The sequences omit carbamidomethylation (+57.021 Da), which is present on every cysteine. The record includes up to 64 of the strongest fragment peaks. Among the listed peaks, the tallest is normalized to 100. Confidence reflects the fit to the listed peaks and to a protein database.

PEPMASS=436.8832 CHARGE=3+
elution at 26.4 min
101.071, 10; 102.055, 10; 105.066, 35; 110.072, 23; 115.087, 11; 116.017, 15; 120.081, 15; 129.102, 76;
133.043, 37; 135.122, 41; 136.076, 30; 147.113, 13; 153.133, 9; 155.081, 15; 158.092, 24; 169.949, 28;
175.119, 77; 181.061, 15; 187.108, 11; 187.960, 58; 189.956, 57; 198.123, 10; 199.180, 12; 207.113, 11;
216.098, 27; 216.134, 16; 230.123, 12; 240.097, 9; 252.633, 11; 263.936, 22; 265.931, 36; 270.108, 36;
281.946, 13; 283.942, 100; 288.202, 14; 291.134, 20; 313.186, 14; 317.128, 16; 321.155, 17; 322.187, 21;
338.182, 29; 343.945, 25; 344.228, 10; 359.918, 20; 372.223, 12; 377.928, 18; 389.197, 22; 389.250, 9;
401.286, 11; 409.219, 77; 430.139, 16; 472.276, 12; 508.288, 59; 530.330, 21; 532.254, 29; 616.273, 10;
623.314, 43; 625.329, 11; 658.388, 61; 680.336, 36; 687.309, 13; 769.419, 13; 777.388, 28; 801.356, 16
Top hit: SKGVCPGDVAYR
Confidence: very strong
Modified residues: only the fixed ones
Molecular formula: C55H89N17O18S
Calculated mass: 1307.6292 Da
Protein match: Collagen alpha-2(XI) chain (Col11a2, Q64739)
Protein positions: 50-61
Taxon: Mus musculus
Order not fixed by the main ion series: S1-K2, G3-V4
Annotation: 133.043 [imm C(cam)], 136.076 [imm Y], 158.092 [y1-NH3], 175.119 [y1], 198.123 [b2-H2O], 216.134 [b2], 270.108 [int PGD], 317.128 [int GVC], 321.155 [y2-NH3], 338.182 [y2], 344.228 [a4], 372.223 [b4], 389.197 [y7(2+)], 409.219 [y3], 430.139 [int CPGD], 508.288 [y4], 532.254 [b5], 623.314 [y5], 680.336 [y6], 777.388 [y7], 801.356 [b8]

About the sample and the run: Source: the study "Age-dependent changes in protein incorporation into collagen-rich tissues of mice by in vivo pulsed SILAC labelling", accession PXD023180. In terms of species, the sample is from Mus musculus. Sample conditions: treatment: pulsed SILAC heavy lysine diet. enzyme=trypsin. For these spectra the fragmentation method was HCD.